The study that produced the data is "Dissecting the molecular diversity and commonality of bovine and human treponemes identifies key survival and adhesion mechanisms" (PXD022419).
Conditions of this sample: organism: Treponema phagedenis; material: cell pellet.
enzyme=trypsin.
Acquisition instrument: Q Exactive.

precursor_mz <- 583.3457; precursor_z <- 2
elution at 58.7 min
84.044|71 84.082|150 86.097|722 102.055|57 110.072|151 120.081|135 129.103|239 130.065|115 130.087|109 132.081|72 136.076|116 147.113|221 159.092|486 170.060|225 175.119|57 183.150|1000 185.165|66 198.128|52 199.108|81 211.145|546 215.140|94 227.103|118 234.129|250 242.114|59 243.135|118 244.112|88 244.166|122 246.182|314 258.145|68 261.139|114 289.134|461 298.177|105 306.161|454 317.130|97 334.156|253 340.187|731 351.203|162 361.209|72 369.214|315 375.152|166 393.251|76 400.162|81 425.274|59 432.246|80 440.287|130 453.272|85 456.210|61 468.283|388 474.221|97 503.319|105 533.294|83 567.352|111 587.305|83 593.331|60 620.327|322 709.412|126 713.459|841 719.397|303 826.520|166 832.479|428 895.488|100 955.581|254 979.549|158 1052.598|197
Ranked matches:
#1 IPELELNLPK 99%
Modifications: none
Formula: C54H92N12O16
Precursor mass error: +1.2 ppm
Protein match: Amidohydrolase (cpsA, A0A0B7GQX8)
Measured neutral mass: 1164.677 Da
Peak annotations:
- imm E-H2O, 84.044
- imm K-NH3, 84.082
- imm L/I, 86.097
- imm E, 102.055
- y1-H2O, 129.103
- y1-NH3, 130.087
- y1, 147.113
- a2, 183.150
- b2, 211.145
- y2, 244.166
- b3, 340.187
- a4, 425.274
- b4, 453.272
- y5-NH3, 567.352
- y9, 1052.598
Probably mixed in: WFLVSTADVK/2 at m/z 583.32, with y2 246.182, b2 334.156, y3 361.209, y4 432.246, y5 533.294, y6 620.327, y7 719.397, y8 832.479, y9 979.549